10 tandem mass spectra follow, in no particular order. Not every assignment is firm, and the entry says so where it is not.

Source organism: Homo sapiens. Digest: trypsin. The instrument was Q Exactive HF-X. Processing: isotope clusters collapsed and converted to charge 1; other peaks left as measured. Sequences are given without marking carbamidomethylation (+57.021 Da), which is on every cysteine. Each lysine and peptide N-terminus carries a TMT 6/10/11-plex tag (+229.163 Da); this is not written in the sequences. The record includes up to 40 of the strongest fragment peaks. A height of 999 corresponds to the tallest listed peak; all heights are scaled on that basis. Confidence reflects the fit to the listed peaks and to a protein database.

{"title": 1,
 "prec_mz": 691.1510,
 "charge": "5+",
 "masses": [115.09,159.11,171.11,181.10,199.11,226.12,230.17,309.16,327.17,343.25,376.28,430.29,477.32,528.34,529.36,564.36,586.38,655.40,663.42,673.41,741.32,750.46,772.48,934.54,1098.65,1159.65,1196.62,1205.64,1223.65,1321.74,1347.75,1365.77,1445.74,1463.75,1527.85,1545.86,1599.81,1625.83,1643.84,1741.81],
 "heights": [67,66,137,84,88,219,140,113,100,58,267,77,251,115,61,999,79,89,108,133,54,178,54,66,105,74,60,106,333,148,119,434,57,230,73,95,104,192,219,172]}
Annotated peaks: y1 +K at 376.28; y2 +T at 477.32; y3 +S at 564.36; y4 +V at 663.42; y5 +S at 750.46; y9 at 1223.65; b1 +L at 343.25; b2 +S at 430.29; b3 +V at 529.36; b4 +G at 586.38; b5 +S at 673.41; b6 +V at 772.48; b9 +TS(ph)R at 1196.62; y7-CH4SO at 934.54; y9-CH4SO at 1159.65; y9-H2O at 1205.64; b5-H2O at 655.40; b9-H3PO4 at 1098.65; b12-H3PO4 at 1463.75; b14-H2O at 1741.81; internal LG at 171.11; internal PT-H2O at 181.10; internal PT at 199.11; internal PQ at 226.12; internal TPQ-H2O at 309.16; internal TPQ at 327.17; tag ion at 230.17
Possible sequences:
  LSVGSVTS(ph)RPST(ph)PTLGTPTPQTM(ox)SVSTK 20%
  LSVGSVT(ph)SRPST(ph)PTLGTPTPQTM(ox)SVSTK 20%
  LSVGSVTS(ph)RPS(ph)TPTLGTPTPQTM(ox)SVSTK 15%
  LSVGSVT(ph)SRPS(ph)TPTLGTPTPQTM(ox)SVSTK 15%

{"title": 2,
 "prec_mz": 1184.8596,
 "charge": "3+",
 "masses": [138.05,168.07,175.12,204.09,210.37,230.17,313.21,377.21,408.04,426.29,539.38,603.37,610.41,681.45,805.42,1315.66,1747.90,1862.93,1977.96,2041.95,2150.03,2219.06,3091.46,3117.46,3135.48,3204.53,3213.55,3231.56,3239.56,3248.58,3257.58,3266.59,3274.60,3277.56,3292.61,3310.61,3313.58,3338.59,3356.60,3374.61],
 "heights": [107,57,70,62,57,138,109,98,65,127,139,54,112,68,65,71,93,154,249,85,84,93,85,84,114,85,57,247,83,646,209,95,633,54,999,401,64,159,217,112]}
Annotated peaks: nothing assigned
Possible sequences: no confident match

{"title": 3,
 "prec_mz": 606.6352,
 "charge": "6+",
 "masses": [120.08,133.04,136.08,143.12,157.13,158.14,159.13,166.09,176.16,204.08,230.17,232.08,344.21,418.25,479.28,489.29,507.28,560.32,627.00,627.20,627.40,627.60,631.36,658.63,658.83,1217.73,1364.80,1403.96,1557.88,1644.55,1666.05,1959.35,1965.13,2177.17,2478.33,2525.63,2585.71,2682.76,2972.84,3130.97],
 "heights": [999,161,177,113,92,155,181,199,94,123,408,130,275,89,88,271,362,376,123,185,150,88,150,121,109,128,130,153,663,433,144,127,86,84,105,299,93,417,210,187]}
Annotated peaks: y6 at 1403.96; y8 +FD at 1666.05; b2 +TS at 418.25; b3 +A at 489.29; b4 +A at 560.32; b5 +A at 631.36; y11-H3PO4 at 1965.13; imm F at 120.08; imm C(cam) at 133.04; tag ion at 230.17
Possible sequences:
  TSAAACAVT(ph)DLSDDS(ph)DFDEKAKLK 35%
  TSAAACAVTDLS(ph)DDS(ph)DFDEKAKLK 35%
  TSAAACAVT(ph)DLS(ph)DDSDFDEKAKLK 20%

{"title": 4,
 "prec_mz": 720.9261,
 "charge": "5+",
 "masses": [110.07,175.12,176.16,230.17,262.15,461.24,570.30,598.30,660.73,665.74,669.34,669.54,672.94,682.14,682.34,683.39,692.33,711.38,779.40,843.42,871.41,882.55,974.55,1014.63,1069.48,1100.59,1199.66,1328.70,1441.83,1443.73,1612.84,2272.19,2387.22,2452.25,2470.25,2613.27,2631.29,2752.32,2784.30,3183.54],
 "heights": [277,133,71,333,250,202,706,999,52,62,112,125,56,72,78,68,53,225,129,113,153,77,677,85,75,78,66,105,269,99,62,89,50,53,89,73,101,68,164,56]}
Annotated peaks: y1 +R at 175.12; y2 +S at 262.15; y6 at 974.55; b2 +CA at 461.24; b3 +H at 598.30; b4 +L at 711.38; b5 +C at 871.41; y8-H3PO4 at 1100.59; y9-H3PO4 at 1199.66; y10-H3PO4 at 1328.70; y11-H3PO4 at 1443.73; b7-CH4SO at 1069.48; a3 at 570.30; a4 at 683.39; a5 at 843.42; imm H at 110.07; tag ion at 230.17
Possible sequences:
  CAHLCM(ox)DS(ph)VKTSDDEVGS(ph)PKEESR 40%
  CAHLCM(ox)DSVKTS(ph)DDEVGS(ph)PKEESR 35%
  CAHLCM(ox)DSVKT(ph)SDDEVGS(ph)PKEESR 20%

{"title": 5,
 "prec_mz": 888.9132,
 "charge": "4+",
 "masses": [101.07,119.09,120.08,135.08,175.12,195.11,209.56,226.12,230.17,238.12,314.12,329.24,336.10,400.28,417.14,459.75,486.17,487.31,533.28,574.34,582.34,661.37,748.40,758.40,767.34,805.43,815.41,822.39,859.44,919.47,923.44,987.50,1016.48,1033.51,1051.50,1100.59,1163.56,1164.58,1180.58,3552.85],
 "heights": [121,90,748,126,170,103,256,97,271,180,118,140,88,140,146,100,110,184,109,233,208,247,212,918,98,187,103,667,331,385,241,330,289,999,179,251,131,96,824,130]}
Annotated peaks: y1 +R at 175.12; y6 at 822.39; y7 +T at 923.44; y8 +Q at 1051.50; y9 +L at 1164.58; y28 4+ at 767.34; b1 +V at 329.24; b2 +A at 400.28; b3 +S at 487.31; b4 +S at 574.34; b5 +S at 661.37; b6 +S at 748.40; b7 +G at 805.43; b8 +N at 919.47; b9 +N at 1033.51; b10 +F at 1180.58; y4-CH4SO at 533.28; y6-CH4SO at 758.40; y7-CH4SO at 859.44; y8-CH4SO at 987.50; y9-CH4SO at 1100.59; b9-NH3 at 1016.48; b10-NH3 at 1163.56; internal PQ at 226.12; internal S(ph)PA at 336.10; internal PM(ox)GD at 417.14; imm Q at 101.07; imm F at 120.08; tag ion at 230.17
Possible sequences:
  VASSSSGNNFLSGS(ph)PASPM(ox)GDILQTPQFQM(ox)R 45%
  VASSSSGNNFLSGSPAS(ph)PM(ox)GDILQTPQFQM(ox)R 40%
  VASSSSGNNFLS(ph)GSPASPM(ox)GDILQTPQFQM(ox)R 10%

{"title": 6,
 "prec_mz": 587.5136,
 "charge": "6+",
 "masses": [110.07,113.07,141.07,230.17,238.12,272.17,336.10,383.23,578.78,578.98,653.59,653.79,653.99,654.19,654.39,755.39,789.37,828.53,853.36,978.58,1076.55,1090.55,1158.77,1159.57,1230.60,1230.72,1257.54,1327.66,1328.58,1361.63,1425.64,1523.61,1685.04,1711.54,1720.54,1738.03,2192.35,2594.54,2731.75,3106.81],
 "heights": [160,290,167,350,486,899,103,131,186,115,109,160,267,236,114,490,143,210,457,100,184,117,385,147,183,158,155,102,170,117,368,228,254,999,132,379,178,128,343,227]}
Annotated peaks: y6 at 1158.77; b4 at 828.53; b8 at 1230.72; b10 +PK at 1685.04; y7-H2O 2+ at 654.39; y12-H3PO4 at 1738.03; y14-H3PO4 at 2192.35; y18-H3PO4 at 2594.54; tag ion at 230.17
Possible sequences:
  SGPKPFSAPKPQTSPS(ph)PKRATK 45%
  SGPKPFSAPKPQTS(ph)PSPKRATK 10%

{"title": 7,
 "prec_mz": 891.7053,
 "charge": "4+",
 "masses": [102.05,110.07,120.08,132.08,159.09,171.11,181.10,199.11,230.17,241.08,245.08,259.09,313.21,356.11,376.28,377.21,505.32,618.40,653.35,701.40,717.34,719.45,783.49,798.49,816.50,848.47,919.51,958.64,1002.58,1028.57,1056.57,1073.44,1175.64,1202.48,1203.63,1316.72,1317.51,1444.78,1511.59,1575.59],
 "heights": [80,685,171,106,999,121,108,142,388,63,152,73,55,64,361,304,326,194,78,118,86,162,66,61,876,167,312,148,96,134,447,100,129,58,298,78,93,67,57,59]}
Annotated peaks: y1 +K at 376.28; b4 at 701.40; b5 +F at 848.47; b6 +A at 919.51; b7 +H at 1056.57; b8 +F at 1203.63; b9 +I at 1316.72; b10 +Q at 1444.78; y5-CH4SO at 783.49; a7 at 1028.57; a8 at 1175.64; imm E at 102.05; imm H at 110.07; imm F at 120.08; tag ion at 230.17
Possible sequences:
  QTELFAHFIQPSAQKS(ph)PTS(ph)PLNM(ox)K 45%
  QTELFAHFIQPS(ph)AQKSPTS(ph)PLNM(ox)K 15%
  QTELFAHFIQPSAQKSPT(ph)S(ph)PLNM(ox)K 10%
  QTELFAHFIQPS(ph)AQKS(ph)PTSPLNM(ox)K 10%

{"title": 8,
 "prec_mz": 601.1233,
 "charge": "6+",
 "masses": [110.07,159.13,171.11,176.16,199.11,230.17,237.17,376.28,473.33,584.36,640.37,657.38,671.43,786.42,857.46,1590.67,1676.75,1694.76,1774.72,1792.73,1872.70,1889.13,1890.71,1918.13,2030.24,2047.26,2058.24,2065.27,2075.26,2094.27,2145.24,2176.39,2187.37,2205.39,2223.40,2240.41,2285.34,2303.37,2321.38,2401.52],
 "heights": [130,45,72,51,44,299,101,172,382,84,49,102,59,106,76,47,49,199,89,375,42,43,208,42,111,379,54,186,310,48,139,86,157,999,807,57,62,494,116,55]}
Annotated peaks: y1 +K at 376.28; y2 +P at 473.33; y2 2+ at 237.17; y4 +PT at 671.43; b14 at 1890.71; b4-H3PO4 at 640.37; b12-H3PO4 at 1590.67; b14-H3PO4 at 1792.73; b14-H2O at 1872.70; internal PSDK at 657.38; internal PSDKE at 786.42; internal PSDKEA at 857.46; imm H at 110.07; tag ion at 230.17
Possible sequences:
  QRGS(ph)ETGS(ph)ETHESDLAPSDKEAPTPK 15%
  QRGS(ph)ETGSET(ph)HESDLAPSDKEAPTPK 15%
  QRGS(ph)ET(ph)GSETHESDLAPSDKEAPTPK 10%
  QRGSET(ph)GS(ph)ETHESDLAPSDKEAPTPK 5%

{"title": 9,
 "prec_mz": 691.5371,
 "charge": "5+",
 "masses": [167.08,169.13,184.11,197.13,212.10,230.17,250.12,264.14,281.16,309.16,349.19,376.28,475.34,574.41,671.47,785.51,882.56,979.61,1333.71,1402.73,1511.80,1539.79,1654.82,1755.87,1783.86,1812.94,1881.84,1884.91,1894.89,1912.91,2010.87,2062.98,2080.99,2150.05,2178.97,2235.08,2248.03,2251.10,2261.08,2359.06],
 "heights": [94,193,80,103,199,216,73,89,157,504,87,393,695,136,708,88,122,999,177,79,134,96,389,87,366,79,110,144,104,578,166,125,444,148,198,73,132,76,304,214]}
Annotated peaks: y1 +K at 376.28; y2 +V at 475.34; y3 +V at 574.41; y4 +P at 671.47; y5 +N at 785.51; y6 +P at 882.56; y7 +P at 979.61; b8 at 1333.71; b12 at 1881.84; b13 +E at 2010.87; b9-H3PO4 at 1402.73; b10-H3PO4 at 1539.79; b11-H3PO4 at 1654.82; b12-H3PO4 at 1783.86; b13-H3PO4 at 1912.91; b15-H3PO4 at 2178.97; internal PV-CO at 169.13; internal PN-CO at 184.11; internal PV at 197.13; internal PN at 212.10; internal PPN at 309.16; tag ion at 230.17
Possible sequences:
  QKSNSQSDS(ph)HDEEVS(ph)PTPPNPVVK 70%
  QKSNSQSDS(ph)HDEEVSPT(ph)PPNPVVK 10%
  QKSNS(ph)QSDSHDEEVS(ph)PTPPNPVVK 5%
  QKS(ph)NSQSDSHDEEVS(ph)PTPPNPVVK 5%

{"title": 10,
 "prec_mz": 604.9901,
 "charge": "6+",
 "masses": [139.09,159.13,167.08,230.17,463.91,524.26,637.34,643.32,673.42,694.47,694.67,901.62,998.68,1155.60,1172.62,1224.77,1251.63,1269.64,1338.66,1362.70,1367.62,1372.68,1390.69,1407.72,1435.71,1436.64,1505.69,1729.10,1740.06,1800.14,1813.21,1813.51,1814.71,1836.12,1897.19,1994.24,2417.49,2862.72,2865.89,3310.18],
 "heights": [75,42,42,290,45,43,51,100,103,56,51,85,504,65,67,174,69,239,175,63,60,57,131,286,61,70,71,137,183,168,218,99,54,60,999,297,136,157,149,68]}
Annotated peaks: y4 at 901.62; y5 +P at 998.68; y7 +PE at 1224.77; y9 +FK at 1729.10; y10 +A at 1800.14; y11 +P at 1897.19; y12 +P at 1994.24; b10 at 1367.62; b5-H3PO4 at 643.32; b9-H3PO4 at 1155.60; b10-H3PO4 at 1269.64; b11-H3PO4 at 1436.64; internal PAFK at 673.42; tag ion at 230.17
Possible sequences:
  AASS(ph)DQLRDNS(ph)PPPAFKPEPPKAK 50%
  AAS(ph)SDQLRDNS(ph)PPPAFKPEPPKAK 40%